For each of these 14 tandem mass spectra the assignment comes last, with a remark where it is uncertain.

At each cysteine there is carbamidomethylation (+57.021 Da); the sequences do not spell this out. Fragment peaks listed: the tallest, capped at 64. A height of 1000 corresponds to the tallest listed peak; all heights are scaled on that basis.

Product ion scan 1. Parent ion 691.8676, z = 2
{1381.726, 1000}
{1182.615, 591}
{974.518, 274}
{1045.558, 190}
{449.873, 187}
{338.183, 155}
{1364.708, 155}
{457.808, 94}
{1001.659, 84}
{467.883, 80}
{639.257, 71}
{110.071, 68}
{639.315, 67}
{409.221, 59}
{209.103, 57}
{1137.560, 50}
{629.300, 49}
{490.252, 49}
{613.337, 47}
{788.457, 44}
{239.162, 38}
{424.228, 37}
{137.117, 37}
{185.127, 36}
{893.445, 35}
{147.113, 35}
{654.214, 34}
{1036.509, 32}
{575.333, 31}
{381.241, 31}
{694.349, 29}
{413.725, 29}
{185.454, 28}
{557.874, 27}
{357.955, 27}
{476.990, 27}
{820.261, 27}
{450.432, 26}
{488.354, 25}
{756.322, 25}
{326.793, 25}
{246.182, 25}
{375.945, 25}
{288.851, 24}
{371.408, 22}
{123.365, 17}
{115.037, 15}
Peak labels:
y1 147.113
y2 246.182
y8 788.457
y10 974.518
y11 1045.558
y12 1182.615
b3 338.183
b4 409.221
b7 694.349
b12 1137.560
imm H 110.071
Proposed peptide: TVHAGEVGSAEVVK - very strong, 99%
Explained intensity: 37%; Organism: Homo sapiens; Precursor neutral mass: 1381.721 Da; Residues whose order the peaks leave open: T1-V2, G5-E6, G8-V12

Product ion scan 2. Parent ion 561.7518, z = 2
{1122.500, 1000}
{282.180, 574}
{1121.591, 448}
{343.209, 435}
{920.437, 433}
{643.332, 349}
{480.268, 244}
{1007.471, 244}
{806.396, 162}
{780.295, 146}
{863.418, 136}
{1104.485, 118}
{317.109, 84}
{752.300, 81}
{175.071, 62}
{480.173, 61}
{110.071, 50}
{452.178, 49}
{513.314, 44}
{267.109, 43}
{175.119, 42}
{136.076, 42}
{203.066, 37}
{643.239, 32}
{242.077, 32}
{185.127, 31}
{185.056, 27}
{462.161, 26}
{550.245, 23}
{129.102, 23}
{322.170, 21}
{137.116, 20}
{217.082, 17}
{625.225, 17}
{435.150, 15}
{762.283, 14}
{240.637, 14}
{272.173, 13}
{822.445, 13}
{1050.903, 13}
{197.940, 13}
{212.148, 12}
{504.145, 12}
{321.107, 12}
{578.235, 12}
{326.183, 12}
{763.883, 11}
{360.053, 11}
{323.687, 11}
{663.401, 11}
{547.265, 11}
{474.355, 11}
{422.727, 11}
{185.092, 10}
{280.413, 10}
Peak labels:
y1 175.119
y3 343.209
y4 480.268
y5 643.332
y5(2+) 322.170
y6 806.396
y7 863.418
y8 920.437
y9 1007.471
b2 203.066
b4 317.109
b5 480.173
b6 643.239
b7 780.295
y3-NH3 326.183
b2-H2O 185.056
b3-H2O 242.077
b5-H2O 462.161
b6-H2O 625.225
b7-H2O 762.283
a2 175.071
a5 452.178
a7 752.300
p 1122.500
imm H 110.071
imm Y 136.076
Proposed peptide: DSGGYYHPAR - very strong, 99%
Explained intensity: 71%; Organism: Homo sapiens; Precursor neutral mass: 1121.489 Da; Residues whose order the peaks leave open: P8-A9

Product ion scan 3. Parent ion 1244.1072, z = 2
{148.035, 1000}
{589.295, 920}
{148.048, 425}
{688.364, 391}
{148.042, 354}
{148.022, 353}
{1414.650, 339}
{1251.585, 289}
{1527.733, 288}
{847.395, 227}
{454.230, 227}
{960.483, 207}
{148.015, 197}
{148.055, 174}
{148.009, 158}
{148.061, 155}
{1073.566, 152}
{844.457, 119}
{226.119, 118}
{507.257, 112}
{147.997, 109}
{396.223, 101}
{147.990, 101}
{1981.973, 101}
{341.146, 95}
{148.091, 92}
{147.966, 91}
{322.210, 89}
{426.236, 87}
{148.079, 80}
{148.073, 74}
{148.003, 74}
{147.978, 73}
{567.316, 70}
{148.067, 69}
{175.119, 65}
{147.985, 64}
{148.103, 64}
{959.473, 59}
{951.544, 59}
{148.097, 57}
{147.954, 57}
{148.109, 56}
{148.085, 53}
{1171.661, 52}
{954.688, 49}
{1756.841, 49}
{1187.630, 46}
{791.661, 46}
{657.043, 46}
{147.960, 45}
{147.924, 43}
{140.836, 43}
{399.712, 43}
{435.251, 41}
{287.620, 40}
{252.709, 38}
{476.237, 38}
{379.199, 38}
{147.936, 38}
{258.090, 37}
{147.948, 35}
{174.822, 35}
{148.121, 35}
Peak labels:
y1 175.119
y5 589.295
y6 688.364
y8 844.457
y9 959.473
y11 1251.585
y12 1414.650
y13 1527.733
b4 379.199
b5 507.257
b8 847.395
b9 960.483
b10 1073.566
int. PQD 341.146
int. LGPQ 396.223
int. PQDI 454.230
int. PQDII 567.316
Proposed peptide: (pyro)-QLGPQPQDIIYYEDGVVPTTDR - very strong, 99%
Explained intensity: 42%; Organism: Homo sapiens; Precursor neutral mass: 2486.200 Da; Residues whose order the peaks leave open: Q1-P4, P6-D8, Y12-E13, G15-V16, P18-D21

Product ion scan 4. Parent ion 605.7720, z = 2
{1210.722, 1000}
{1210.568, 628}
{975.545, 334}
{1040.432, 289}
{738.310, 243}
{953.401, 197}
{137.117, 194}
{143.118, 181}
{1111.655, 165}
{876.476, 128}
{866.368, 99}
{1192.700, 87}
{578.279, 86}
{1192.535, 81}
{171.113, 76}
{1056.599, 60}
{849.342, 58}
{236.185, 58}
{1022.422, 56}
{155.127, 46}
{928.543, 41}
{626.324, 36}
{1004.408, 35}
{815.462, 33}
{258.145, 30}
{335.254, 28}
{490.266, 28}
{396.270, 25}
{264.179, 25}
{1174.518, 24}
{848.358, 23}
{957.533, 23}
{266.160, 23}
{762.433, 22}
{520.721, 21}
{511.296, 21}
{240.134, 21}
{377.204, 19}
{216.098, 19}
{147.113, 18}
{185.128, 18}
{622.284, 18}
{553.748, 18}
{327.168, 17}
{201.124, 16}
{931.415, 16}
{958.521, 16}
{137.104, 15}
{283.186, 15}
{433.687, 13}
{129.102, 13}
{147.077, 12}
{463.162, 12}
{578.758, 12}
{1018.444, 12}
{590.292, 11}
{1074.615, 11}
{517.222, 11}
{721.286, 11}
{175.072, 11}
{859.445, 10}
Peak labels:
y1 147.113
y3 377.204
y5 578.279
y6 738.310
y7 866.368
y7(2+) 433.687
y8 953.401
y9 1040.432
y9(2+) 520.721
b2 171.113
b3 258.145
y1-H2O 129.102
y6-NH3 721.286
y7-H2O 848.358
y7-NH3 849.342
y9-H2O 1022.422
b3-H2O 240.134
b4-H2O 327.168
a2 143.118
int. SSQC 463.162
Proposed peptide: GLSSQCSNTEK - very strong, 99%
Explained intensity: 30%; Organism: Homo sapiens; Precursor neutral mass: 1209.529 Da; Residues whose order the peaks leave open: G1-L2, S7-N8, T9-E10

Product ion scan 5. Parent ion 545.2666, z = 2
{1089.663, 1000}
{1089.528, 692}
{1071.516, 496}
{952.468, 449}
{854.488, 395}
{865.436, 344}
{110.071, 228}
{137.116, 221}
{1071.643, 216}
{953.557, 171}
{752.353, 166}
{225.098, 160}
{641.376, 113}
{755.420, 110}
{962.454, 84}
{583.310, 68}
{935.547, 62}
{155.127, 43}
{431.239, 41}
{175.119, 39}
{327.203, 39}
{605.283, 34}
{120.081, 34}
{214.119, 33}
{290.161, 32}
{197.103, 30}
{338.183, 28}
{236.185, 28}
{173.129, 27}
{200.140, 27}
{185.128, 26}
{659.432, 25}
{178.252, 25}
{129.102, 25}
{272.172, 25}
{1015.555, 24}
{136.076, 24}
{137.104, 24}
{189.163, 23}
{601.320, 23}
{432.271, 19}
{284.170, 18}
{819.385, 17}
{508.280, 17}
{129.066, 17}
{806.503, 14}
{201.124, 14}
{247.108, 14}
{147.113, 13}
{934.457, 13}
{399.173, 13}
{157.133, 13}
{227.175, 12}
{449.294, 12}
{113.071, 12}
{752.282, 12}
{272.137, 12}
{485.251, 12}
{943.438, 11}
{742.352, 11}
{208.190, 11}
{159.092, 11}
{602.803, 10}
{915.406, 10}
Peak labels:
y1 175.119
y5 605.283
y6 752.353
y7 865.436
y8 952.468
b2 225.098
b3 338.183
b4 485.251
y2-NH3 272.137
y8-H2O 934.457
a2 197.103
p 1089.528
imm H 110.071
imm F 120.081
Proposed peptide: HSLFNAMNR - very strong, 99%
Explained intensity: 38%; Organism: Homo sapiens; Precursor neutral mass: 1088.519 Da; Residues whose order the peaks leave open: N5-N8

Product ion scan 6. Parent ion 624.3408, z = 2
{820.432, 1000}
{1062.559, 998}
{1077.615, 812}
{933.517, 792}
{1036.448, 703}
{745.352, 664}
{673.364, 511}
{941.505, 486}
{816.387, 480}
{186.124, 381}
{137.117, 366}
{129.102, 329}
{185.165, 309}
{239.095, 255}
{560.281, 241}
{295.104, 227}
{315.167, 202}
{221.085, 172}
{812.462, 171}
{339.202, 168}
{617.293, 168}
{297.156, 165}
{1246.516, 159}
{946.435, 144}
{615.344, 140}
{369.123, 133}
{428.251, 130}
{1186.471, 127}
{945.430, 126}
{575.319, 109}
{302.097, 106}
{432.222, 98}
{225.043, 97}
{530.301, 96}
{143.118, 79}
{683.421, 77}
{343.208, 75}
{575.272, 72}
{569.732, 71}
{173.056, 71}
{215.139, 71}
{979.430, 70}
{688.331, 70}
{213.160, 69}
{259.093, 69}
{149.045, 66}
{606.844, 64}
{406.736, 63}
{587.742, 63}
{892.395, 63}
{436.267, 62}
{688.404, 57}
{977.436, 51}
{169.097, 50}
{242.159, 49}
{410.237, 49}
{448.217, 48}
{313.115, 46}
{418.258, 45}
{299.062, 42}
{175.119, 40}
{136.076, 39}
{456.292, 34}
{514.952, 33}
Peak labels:
y1 175.119
y3 432.222
y4 560.281
y5 673.364
y6 820.432
y7 933.517
y8 1062.559
b2 186.124
b3 315.167
b4 428.251
b5 575.319
b6 688.404
b2-NH3 169.097
b3-H2O 297.156
b4-H2O 410.237
Proposed peptide: GKELFIQQER - very strong, 99%
Explained intensity: 38%; Organism: Homo sapiens; Precursor neutral mass: 1246.667 Da; Residues whose order the peaks leave open: G1-K2, Q8-E9

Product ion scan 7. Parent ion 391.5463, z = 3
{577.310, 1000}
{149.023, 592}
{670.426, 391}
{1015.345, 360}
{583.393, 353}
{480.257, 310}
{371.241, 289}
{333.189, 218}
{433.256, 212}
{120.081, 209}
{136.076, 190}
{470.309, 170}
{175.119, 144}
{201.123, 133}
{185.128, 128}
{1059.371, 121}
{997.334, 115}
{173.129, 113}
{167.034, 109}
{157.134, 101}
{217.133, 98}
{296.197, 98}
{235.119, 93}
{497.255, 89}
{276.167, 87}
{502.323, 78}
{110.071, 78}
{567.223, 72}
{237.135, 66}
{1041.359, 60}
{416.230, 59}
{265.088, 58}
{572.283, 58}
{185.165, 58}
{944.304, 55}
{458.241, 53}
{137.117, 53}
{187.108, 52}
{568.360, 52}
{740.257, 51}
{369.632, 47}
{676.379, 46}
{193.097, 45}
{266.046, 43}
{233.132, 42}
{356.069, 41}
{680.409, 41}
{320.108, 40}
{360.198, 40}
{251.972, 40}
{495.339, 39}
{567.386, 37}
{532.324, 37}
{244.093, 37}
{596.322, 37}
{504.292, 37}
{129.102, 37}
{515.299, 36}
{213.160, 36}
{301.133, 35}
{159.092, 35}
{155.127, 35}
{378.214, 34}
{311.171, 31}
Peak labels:
y1 175.119
y2 276.167
y3 333.189
y4 480.257
y5 577.310
y6 676.379
b3 360.198
b4 497.255
b5 596.322
y9-H2O(2+) 504.292
b3-CH4SO 296.197
b4-CH4SO 433.256
b5-CH4SO 532.324
a2 233.132
imm H 110.071
imm F 120.081
Proposed peptide: M(ox)IVHVPFGTR - very strong, 98%
Explained intensity: 36%; Organism: Homo sapiens; Precursor neutral mass: 1171.617 Da; Residues whose order the peaks leave open: M1-V3

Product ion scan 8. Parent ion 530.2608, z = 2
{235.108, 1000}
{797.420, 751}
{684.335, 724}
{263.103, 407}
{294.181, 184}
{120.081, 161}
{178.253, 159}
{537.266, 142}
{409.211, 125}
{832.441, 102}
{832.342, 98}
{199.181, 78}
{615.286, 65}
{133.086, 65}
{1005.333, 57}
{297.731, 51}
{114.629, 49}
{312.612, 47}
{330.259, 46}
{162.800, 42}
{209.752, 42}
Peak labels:
y2 294.181
y3 409.211
y4 537.266
y5 684.335
y6 797.420
b2 263.103
a2 235.108
imm F 120.081
Proposed peptide: DFLFQDFK - very strong, 99%
Explained intensity: 79%; Organism: Homo sapiens; Precursor neutral mass: 1058.507 Da; Residues whose order the peaks leave open: D1-F2, F7-K8

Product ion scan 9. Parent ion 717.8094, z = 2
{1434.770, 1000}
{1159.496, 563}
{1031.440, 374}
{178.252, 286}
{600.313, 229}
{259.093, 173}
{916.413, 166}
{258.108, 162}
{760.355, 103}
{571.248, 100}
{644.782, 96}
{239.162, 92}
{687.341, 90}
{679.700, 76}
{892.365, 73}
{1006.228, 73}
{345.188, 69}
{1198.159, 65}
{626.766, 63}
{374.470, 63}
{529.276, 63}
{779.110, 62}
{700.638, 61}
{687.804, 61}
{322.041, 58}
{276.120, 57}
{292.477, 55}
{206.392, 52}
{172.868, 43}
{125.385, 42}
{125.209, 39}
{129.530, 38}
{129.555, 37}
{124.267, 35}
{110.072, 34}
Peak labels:
y2 276.120
b3 345.188
b5 529.276
b6 600.313
b7 687.341
b9 916.413
b10 1031.440
b11 1159.496
y2-H2O 258.108
y2-NH3 259.093
b11-H2O(2+) 571.248
Proposed peptide: SRTPSASNDDQQE - very strong, 99%
Explained intensity: 44%; Organism: Homo sapiens; Precursor neutral mass: 1433.604 Da; Residues whose order the peaks leave open: S1-T3, P4-S5, N8-D9, Q12-E13

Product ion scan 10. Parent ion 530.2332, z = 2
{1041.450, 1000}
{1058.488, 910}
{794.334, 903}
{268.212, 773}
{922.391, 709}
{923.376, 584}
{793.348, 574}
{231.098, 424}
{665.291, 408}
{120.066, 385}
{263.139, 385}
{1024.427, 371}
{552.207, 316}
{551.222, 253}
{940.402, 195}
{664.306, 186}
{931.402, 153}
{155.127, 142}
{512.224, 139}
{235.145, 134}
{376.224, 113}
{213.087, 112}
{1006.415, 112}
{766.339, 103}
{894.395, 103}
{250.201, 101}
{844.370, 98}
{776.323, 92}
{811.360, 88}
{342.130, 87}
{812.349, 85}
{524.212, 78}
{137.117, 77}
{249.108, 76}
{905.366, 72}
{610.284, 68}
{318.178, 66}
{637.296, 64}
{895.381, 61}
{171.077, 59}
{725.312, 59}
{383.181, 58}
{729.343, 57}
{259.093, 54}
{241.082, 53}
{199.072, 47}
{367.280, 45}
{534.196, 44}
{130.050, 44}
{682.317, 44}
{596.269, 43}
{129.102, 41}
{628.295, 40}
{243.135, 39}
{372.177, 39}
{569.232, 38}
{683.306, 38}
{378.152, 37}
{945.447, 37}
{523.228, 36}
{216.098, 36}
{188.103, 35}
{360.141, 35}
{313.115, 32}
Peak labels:
y1 120.066
y2 249.108
y3 378.152
y5 628.295
y6 729.343
y7 844.370
y8 931.402
b2 216.098
b5 569.232
b6 682.317
b7 811.360
b8 940.402
y2-H2O 231.098
y3-H2O 360.141
y5-H2O 610.284
b2-NH3 199.072
b3-H2O 313.115
b5-H2O 551.222
b5-NH3 552.207
b6-H2O 664.306
b6-NH3 665.291
b7-H2O 793.348
b7-NH3 794.334
b8-H2O 922.391
b8-NH3 923.376
a2 188.103
int. EE-H2O 241.082
int. LE 243.135
int. EE 259.093
int. LEE 372.177
Proposed peptide: QSDTHLEET - very strong, 99%
Explained intensity: 51%; Organism: Homo sapiens; Precursor neutral mass: 1058.452 Da; Residues whose order the peaks leave open: none

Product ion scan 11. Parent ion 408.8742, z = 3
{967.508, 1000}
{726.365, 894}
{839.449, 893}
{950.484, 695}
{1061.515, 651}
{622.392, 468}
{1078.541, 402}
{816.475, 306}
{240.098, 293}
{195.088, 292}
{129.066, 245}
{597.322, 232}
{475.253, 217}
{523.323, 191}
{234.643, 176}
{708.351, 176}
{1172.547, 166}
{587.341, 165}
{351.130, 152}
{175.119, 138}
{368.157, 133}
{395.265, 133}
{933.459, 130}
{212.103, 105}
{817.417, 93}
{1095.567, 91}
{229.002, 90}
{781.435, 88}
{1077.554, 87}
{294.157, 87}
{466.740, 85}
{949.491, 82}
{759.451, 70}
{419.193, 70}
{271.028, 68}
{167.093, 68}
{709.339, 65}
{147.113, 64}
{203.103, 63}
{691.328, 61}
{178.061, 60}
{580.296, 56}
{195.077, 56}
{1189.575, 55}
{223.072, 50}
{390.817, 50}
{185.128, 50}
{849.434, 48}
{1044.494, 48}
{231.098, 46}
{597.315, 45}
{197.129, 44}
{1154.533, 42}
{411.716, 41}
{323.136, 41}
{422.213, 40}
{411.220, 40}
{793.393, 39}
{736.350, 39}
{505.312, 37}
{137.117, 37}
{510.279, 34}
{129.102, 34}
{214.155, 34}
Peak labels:
y1 175.119
y3(2+) 234.643
y4 597.322
y5 726.365
y6 839.449
y7 967.508
y8 1095.567
y4-NH3 580.296
y5-H2O 708.351
y5-NH3 709.339
y6-H2O(2+) 411.220
y6-NH3(2+) 411.716
y7-H2O 949.491
y7-NH3 950.484
y7-H2O(2+) 475.253
y8-H2O 1077.554
y8-NH3 1078.541
b2-H2O 240.098
b3-H2O 368.157
Proposed peptide: EQQIEEHRR - very strong, 99%
Explained intensity: 54%; Organism: Homo sapiens; Precursor neutral mass: 1223.601 Da; Residues whose order the peaks leave open: H7-R8

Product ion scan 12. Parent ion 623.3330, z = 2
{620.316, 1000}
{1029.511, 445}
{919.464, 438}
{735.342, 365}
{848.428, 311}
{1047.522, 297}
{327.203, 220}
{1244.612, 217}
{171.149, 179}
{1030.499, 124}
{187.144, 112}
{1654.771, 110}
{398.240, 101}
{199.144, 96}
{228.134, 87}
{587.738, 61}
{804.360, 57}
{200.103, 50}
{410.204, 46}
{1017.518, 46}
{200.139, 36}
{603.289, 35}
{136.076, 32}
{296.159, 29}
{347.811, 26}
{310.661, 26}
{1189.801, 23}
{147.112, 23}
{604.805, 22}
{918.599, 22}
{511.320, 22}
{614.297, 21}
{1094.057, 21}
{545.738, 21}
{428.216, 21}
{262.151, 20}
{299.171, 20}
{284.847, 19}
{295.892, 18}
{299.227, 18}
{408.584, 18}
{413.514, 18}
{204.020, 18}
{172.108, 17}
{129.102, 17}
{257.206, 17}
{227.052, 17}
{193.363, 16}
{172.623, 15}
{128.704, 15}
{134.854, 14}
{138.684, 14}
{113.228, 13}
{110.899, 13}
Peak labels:
y2 262.151
y5 620.316
y5(2+) 310.661
y6 735.342
y7 848.428
y8 919.464
y9 1047.522
b2 199.144
b3 327.203
b4 398.240
b5 511.320
y5-NH3 603.289
y9-H2O 1029.511
y9-NH3 1030.499
a2 171.149
int. QA-CO 172.108
int. QA 200.103
int. VQ-CO 200.139
int. VQ 228.134
int. VQA 299.171
int. QALD 428.216
Proposed peptide: VVQALDPFNSR - very strong, 99%
Explained intensity: 77%; Organism: Homo sapiens; Precursor neutral mass: 1244.651 Da; Residues whose order the peaks leave open: P7-N9, S10-R11

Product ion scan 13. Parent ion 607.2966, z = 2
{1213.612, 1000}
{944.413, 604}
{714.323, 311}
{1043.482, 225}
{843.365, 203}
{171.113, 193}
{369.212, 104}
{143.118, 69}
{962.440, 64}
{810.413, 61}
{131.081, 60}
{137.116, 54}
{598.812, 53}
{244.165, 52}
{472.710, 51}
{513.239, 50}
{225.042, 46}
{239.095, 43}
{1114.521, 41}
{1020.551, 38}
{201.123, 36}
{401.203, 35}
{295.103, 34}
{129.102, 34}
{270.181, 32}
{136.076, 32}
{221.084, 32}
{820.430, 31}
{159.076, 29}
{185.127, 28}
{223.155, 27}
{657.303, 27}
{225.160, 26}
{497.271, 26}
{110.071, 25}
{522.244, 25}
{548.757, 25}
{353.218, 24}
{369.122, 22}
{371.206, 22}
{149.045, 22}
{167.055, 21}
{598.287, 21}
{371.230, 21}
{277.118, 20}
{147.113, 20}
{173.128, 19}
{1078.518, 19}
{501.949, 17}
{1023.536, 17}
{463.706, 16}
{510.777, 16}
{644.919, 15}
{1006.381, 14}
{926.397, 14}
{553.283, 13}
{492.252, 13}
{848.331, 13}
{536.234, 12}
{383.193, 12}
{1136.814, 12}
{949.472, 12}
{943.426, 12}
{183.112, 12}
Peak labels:
y1 147.113
y7 843.365
y8 944.413
y8(2+) 472.710
y9 1043.482
y9(2+) 522.244
y10 1114.521
b2 171.113
b3 270.181
b4 371.230
y1-H2O 129.102
y8-H2O 926.397
y8-H2O(2+) 463.706
y9-H2O(2+) 513.239
y10-H2O(2+) 548.757
b4-H2O 353.218
a2 143.118
p-H2O(2+) 598.287
Proposed peptide: VAVTDLS(ph)PFGK - weak, 60%; or another sequence or form - weak, 40%
Precursor neutral mass: 1212.579 Da

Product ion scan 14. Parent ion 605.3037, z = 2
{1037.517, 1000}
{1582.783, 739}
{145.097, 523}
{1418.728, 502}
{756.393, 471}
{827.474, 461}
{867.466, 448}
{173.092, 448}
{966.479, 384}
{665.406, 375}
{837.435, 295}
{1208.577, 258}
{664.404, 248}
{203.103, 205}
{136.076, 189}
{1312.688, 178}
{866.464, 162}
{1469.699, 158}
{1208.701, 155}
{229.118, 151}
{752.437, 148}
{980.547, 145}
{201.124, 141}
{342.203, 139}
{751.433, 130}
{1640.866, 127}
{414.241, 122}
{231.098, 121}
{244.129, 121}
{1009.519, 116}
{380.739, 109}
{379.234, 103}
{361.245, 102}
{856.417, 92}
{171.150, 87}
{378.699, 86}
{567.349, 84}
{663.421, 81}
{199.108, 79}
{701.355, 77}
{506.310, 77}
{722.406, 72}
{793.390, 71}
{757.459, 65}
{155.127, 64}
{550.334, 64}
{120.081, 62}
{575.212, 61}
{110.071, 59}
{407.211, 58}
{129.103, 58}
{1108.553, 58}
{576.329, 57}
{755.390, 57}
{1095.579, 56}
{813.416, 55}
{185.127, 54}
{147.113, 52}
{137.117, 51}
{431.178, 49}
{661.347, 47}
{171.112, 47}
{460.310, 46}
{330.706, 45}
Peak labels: nothing assigned
Proposed peptide: unknown
Precursor neutral mass: 1208.593 Da

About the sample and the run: In terms of species, the sample is from Homo sapiens. Jurkat-PD-1-OST cells mixed with SILAC heavy (Lys8/Arg10) Raji cells plus SEE, lysed in n-dodecyl-β-maltoside, Strep-Tactin affinity purification, trypsin digestion; Orbitrap Fusion Lumos HCD data-dependent acquisition. Enzyme used for proteolysis: trypsin. Acquired on Orbitrap Fusion Lumos. Processing: isotope clusters collapsed and converted to charge 1; other peaks left as measured.